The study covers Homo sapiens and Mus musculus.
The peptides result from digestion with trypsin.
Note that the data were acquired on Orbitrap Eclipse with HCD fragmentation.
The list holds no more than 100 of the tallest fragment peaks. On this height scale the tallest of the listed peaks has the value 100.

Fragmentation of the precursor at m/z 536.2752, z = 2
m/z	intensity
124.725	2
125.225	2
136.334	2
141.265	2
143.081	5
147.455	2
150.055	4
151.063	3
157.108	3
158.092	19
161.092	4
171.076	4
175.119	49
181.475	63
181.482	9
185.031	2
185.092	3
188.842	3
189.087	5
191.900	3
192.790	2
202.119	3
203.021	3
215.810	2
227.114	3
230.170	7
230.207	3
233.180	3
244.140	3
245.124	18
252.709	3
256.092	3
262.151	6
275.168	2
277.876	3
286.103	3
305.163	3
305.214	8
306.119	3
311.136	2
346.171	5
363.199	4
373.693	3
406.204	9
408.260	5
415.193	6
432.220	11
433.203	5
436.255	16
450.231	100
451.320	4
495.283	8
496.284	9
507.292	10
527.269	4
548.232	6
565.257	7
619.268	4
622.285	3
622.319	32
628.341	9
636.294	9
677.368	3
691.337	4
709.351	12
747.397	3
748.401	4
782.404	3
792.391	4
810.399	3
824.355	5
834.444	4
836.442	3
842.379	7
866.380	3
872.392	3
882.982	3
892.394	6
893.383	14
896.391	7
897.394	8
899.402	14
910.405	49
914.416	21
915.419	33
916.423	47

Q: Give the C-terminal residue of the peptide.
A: Arginine, i.e. R.

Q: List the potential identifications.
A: (+304.21)-MADSTSR
Conf.: 0.99

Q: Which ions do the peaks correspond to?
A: y(1) at 175.119; y(2) at 262.151; y(3) at 363.199; y(4) at 450.231; y(5) at 565.257; y(6) at 636.294; b(1) at 436.255; b(2) at 507.292; b(3) at 622.319; b(4) at 709.351; b(5) at 810.399; y(1)-H2O at 157.108; y(1)-NH3 at 158.092; y(2)-H2O at 244.140; y(2)-NH3 at 245.124; y(3)-NH3 at 346.171; y(4)-H2O at 432.220; y(4)-NH3 at 433.203; y(5)-NH3 at 548.232; y(6)-NH3 at 619.268; b(4)-H2O at 691.337; b(5)-H2O at 792.391; a(1) at 408.260; a(5) at 782.404; precursor-H2O++ at 527.269; int(ST-CO) at 161.092; int(ST-H2O) at 171.076; int(ST) at 189.087; intact tag at 305.214

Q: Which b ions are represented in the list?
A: b1, b2, b3, b4 and b5.